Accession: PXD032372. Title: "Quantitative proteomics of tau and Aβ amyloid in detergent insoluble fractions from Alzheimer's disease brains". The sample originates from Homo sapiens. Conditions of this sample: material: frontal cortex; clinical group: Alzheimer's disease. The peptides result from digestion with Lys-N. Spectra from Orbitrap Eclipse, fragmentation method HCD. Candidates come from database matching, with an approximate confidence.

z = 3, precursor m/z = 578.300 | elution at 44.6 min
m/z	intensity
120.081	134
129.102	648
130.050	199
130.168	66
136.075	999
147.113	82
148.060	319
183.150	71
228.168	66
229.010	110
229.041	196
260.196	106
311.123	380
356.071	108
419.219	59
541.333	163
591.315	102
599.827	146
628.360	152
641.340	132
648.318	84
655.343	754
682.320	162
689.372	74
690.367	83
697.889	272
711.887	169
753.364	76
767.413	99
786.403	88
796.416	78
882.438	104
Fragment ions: y1-H2O 130.050, imm Y 136.075, y1 148.060, b2 228.168, y2 311.123, b5 541.333, b11++ 591.315, b6 628.360, b12++ 655.343, int. PGDRQQ 682.320, b13++ 711.887, y13++ 753.364
Likeliest peptide: KVEALSPGDRQQIYE - 99%
Mods: none; Chemical formula: C75H121N21O26; Monoisotopic mass: 1731.8792 Da; Share of listed intensity explained: 56%; Observed mass: 1731.878 Da